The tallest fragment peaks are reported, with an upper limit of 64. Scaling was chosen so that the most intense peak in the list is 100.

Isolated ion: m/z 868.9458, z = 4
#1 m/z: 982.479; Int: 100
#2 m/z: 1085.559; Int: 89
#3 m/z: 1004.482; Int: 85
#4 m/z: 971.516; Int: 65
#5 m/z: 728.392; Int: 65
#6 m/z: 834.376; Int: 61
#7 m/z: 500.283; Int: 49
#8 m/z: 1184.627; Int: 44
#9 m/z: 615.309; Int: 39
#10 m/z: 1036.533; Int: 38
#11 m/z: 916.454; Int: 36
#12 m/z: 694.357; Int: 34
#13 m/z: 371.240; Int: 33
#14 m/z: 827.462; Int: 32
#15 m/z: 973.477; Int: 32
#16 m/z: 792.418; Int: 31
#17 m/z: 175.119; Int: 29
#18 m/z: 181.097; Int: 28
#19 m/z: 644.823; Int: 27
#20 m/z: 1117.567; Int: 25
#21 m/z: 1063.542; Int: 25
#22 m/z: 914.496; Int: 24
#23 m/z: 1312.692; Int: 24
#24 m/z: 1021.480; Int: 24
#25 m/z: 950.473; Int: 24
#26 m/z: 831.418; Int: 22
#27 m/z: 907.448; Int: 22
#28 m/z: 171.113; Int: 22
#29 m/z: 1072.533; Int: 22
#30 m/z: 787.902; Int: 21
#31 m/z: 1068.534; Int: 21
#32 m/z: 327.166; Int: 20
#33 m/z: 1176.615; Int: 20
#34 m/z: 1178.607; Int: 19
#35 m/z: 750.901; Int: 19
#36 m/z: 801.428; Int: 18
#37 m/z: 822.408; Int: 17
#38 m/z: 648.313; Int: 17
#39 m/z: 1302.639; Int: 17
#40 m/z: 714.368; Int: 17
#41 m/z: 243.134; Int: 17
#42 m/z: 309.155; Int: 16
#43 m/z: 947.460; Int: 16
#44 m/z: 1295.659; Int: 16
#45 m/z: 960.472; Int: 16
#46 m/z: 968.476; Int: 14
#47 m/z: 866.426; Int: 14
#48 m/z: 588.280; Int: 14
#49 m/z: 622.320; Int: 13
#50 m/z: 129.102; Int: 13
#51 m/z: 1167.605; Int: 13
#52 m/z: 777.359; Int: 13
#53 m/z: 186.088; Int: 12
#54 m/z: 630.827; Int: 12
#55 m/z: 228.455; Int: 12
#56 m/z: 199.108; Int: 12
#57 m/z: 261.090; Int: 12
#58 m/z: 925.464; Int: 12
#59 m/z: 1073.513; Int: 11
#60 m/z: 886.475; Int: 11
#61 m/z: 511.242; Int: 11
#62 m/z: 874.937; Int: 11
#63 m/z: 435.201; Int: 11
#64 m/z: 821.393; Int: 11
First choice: VSHRSHSTEPGLVLTLGQGDVGQLGLGENVMER - secure, 99%
PTMs: none; Formula: C146H242N46O50S; Calculated monoisotopic mass: 3471.7529 Da; Bonds covered: 17 of 32; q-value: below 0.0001; Precursor neutral mass: 3471.754 Da
Identified fragments:
1004.482 y9
834.376 y7
1036.533 b20^2+
694.357 b13^2+
792.418 b15-H2O^2+
175.119 y1
644.823 b12^2+
1117.567 y10
1021.480 b9
1178.607 b23^2+
750.901 b14^2+
801.428 b15^2+
648.313 y5
1302.639 y12
947.460 y8
588.280 b11^2+
777.359 y6
886.475 b17^2+
511.242 b9^2+
435.201 y3

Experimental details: The specimen is from Homo sapiens. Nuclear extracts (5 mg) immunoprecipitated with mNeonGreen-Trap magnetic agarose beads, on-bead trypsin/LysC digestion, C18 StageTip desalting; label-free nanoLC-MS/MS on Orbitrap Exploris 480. Recorded for this sample: strain: HEK-293T; material: nuclear extract; extract: mNeonGreen-Trap immunoprecipitation. Proteins were digested with trypsin. Recorded with HCD fragmentation (instrument: Orbitrap Exploris 480).